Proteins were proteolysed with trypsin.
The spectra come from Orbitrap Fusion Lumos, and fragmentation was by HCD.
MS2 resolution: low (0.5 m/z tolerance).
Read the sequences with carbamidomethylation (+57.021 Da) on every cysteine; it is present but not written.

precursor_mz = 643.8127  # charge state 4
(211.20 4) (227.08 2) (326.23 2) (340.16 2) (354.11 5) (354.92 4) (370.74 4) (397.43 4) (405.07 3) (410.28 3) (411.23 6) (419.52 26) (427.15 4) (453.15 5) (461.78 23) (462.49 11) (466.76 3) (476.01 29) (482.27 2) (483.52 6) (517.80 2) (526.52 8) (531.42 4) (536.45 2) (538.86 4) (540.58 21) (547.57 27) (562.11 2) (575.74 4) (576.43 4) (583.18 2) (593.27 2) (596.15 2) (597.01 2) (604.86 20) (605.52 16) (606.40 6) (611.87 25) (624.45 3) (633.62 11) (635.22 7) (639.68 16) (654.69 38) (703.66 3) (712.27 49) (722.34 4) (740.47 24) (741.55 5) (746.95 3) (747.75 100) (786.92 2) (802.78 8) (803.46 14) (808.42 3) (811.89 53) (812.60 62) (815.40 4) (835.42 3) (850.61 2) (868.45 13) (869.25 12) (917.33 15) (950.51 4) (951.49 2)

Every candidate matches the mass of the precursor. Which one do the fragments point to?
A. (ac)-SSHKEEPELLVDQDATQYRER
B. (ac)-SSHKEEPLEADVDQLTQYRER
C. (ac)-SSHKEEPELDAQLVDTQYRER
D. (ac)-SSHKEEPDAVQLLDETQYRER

Final answer: B, (ac)-SSHKEEPLEADVDQLTQYRER. b and y ions with a match: 19 for A, 23 for B, 17 for C and 15 for D.

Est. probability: 99%
Peak labels: 326.23 [a3], 354.11 [b3], 419.52 [b7²⁺], 476.01 [b8²⁺], 482.27 [b4], 540.58 [b9²⁺], 547.57 [y8²⁺], 575.74 [b10²⁺], 593.27 [b5-H2O], 604.86 [y9²⁺], 611.87 [y15³⁺], 633.62 [b11²⁺], 639.68 [precursor-H2O⁴⁺], 654.69 [y10²⁺ or y16³⁺], 712.27 [y11²⁺], 722.34 [b6-H2O], 740.47 [b13²⁺ or b6], 747.75 [y12²⁺], 811.89 [y13²⁺], 835.42 [y6-NH3], 868.45 [y14²⁺], 917.33 [y15²⁺], 950.51 [b8], 951.49 [b8 isotope]